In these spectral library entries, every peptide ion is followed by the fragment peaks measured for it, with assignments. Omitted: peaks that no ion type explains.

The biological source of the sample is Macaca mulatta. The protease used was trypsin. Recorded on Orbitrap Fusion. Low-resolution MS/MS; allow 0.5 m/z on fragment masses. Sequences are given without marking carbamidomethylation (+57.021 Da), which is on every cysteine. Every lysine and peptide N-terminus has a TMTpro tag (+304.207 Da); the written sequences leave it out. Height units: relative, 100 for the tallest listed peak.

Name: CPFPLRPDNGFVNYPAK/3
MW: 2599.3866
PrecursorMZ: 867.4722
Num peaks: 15
451.26 24 y1
465.20 22 b1
619.37 100 y3
620.36 36 y3 iso1
644.31 66 b8 2+
709.32 16 b3
782.35 18 y4
852.94 17 b12 2+
896.52 15 y5
909.99 37 b13 2+
991.99 76 b14 2+
1068.56 48 y16 2+
1076.04 22 b16 2+
1313.67 30 y9
1314.58 19 y9 iso1
P(correct): 99%

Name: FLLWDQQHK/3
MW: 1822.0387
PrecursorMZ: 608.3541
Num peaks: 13
451.26 79 y1
554.72 23 b6 2+
565.28 63 b2
588.39 100 y2
589.41 19 y2 iso1
602.46 92 precursor-H2O 3+
678.39 66 b3
679.41 24 b3 iso1
686.85 43 b8 2+ or y8 2+
864.43 27 b4
979.51 64 b5
980.52 40 b5 iso1
1235.58 31 b7
P(correct): 99%

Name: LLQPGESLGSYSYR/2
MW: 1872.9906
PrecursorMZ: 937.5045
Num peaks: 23
390.27 5 a1
418.21 22 b1
531.30 25 b2
631.45 5 a3
659.38 71 b3
660.32 10 b3 iso1
732.28 8 y6
845.39 3 y7
928.49 5 precursor-H2O 2+
932.43 3 y8
942.49 3 b6
1118.51 5 y10
1142.61 5 b8
1198.45 4 y11-NH3
1215.52 100 y11
1216.52 32 y11 iso1
1325.50 5 y12-H2O
1326.51 10 y12-NH3
1327.54 3 y12-NH3 iso1
1343.57 22 y12
1344.54 7 y12 iso1
1456.61 33 y13
1457.62 12 y13 iso1
P(correct): 99%

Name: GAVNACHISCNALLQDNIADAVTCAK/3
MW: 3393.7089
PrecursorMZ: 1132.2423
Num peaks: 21
522.40 36 y2
682.35 39 y3
783.32 99 y4
836.85 46 b13 2+
882.42 45 y5
953.37 63 y6
954.46 31 y6 iso1
1014.38 36 b7
1015.49 100 b16 2+
1068.56 36 y7
1071.95 71 b17 2+
1139.49 60 y8
1140.51 30 y8 iso1
1164.08 35 b19 2+
1221.40 89 b20 2+
1257.52 48 b21 2+
1306.56 71 b22 2+
1357.61 39 b23 2+ or b10-NH3
1481.71 41 y11
1482.89 37 y11 iso1
1609.86 38 y12
P(correct): 99%

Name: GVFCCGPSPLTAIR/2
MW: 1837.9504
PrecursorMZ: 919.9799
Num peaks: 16
362.23 29 b1
461.33 53 b2
608.42 32 b3
670.43 54 y6
671.30 27 y6 iso1
768.35 53 b4
928.58 26 b5
985.50 26 b6
1169.57 37 b8
1231.57 28 y11
1378.67 76 y12
1379.74 100 b10
1380.71 32 b10 iso1
1477.85 26 y13
1664.85 36 b13
1665.80 32 b13 iso1
P(correct): 99%